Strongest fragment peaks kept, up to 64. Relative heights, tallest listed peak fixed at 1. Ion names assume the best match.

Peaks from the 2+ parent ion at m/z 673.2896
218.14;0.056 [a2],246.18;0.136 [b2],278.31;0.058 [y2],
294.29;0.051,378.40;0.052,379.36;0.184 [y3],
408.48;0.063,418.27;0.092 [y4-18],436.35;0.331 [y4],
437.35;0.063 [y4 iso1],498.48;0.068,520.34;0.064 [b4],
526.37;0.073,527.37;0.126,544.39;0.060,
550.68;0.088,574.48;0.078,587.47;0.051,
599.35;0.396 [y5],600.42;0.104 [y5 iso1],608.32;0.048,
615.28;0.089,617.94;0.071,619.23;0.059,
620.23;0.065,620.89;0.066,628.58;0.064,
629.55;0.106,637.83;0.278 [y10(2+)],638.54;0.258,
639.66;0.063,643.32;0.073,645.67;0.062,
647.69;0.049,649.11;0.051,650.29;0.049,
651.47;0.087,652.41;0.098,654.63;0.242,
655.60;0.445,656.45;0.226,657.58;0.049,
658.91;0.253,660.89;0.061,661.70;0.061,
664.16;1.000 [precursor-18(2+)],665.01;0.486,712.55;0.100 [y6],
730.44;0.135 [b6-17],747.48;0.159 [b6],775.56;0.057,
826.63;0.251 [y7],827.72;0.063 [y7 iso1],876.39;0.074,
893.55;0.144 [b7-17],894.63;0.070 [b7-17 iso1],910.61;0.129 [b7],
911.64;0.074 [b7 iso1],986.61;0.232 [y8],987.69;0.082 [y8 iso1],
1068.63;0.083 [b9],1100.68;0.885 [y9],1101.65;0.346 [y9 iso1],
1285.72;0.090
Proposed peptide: AC[+71.0371]NC[+57.0215]NLYGTMK
Confidence in the match: 0.90
Modified residues: propionamide on C2 and carbamidomethylation on C4
Theoretical neutral mass: 1344.5625 Da
Error: +1.6 ppm
Cleavages seen: 9 of 10
Source protein: Laminin subunit gamma-1 (LAMC1, P11047)
Position in protein: 883-893
Neutral mass: 1344.565 Da
Order not fixed by the main ion series: M10-K11

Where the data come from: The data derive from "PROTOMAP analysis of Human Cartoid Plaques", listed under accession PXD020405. The sample was obtained from Homo sapiens. Experimental condition: material: carotid atherosclerotic plaque tissue; clinical group: carotid atherosclerosis; method: SDS-PAGE in-gel tryptic digest, label-free LC-MS/MS; fraction: gel band 2. The digestion used trypsin. Frag. method: CID. The fragment scans are low resolution (about ±0.5 m/z).